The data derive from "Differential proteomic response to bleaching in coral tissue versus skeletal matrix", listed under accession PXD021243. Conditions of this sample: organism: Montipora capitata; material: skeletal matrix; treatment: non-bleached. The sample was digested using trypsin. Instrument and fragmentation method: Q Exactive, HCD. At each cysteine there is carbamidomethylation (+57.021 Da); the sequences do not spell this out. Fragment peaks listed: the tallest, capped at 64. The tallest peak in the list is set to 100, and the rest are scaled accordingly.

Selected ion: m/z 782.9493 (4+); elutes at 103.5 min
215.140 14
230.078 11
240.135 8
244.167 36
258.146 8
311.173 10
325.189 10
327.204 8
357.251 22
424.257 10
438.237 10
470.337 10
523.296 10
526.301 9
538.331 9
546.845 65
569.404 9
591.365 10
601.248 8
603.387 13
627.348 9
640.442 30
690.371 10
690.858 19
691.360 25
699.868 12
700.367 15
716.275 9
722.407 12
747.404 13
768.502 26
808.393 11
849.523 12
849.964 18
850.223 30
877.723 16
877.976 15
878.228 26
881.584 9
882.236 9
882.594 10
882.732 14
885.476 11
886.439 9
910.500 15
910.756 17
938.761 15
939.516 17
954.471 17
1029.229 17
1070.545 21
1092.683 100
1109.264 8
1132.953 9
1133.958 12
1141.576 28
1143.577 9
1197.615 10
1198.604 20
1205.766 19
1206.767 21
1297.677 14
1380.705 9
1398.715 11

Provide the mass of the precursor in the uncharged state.
That works out to 3127.768 Da: (m/z − 1.00728) × 4.

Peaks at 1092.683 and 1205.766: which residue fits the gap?
With a residue mass of 113.084, leucine or isoleucine (L/I) matches the gap of 113.083.

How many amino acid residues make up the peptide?
30 amino acid residues.

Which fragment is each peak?
- y2, 244.167
- y3, 357.251
- y4, 470.337
- y5, 569.404
- y6, 640.442
- y7, 768.502
- y8, 881.584
- y10, 1092.683
- y10 2+, 546.845
- y11, 1205.766
- y11 2+, 603.387
- b2, 230.078
- b5, 601.248
- b6, 716.275
- b9, 1070.545
- b10, 1141.576
- b11, 1198.604
- b12, 1297.677
- b13, 1398.715
- b13 2+, 699.868
- y10-NH3 2+, 538.331
- b13-H2O, 1380.705
- b13-H2O 2+, 690.858
- b14-H2O 2+, 747.404
- int(TI), 215.140
- int(GVT-H2O), 240.135
- int(GVT), 258.146
- int(LPN), 325.189
- int(GGVL), 327.204
- int(VLPN), 424.257
- b13-H2O 2+ isotope, 691.360
- b13 2+ isotope, 700.367
- y11 isotope, 1206.767

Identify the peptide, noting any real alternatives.
NDEELN(deam)KLLAGVTIAQGGVLPNIQAVLLPK
Estimated confidence: highly likely

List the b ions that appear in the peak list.
b2, b5, b6, b9, b10, b11, b12 and b13.

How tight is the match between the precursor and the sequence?
Calculated m/z: 782.9446; error: +6.0 ppm.